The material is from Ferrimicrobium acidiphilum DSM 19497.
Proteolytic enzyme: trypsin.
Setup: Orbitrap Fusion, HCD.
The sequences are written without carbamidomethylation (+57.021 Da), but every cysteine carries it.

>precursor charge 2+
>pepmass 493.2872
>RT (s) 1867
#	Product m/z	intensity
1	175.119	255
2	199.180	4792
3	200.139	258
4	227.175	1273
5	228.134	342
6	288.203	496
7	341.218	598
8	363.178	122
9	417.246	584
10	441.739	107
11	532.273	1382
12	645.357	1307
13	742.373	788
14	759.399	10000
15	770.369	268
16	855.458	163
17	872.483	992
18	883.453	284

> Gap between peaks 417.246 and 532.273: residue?
The gap is 115.027, which matches aspartate (D), residue mass 115.027.

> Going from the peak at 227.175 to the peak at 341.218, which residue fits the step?
The spacing of 114.043 matches asparagine (N), whose residue mass is 114.043.

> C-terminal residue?
R, that is, arginine.

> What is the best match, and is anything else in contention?
1. LINLDEIR [99%]

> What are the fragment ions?
| m/z | ion |
|---|---|
| 175.119 | y1 |
| 288.203 | y2 |
| 417.246 | y3 |
| 532.273 | y4 |
| 645.357 | y5 |
| 759.399 | y6 |
| 872.483 | y7 |
| 227.175 | b2 |
| 341.218 | b3 |
| 742.373 | y6-NH3 |
| 855.458 | y7-NH3 |
| 199.180 | a2 |
| 200.139 | internal IN-CO |
| 228.134 | internal IN |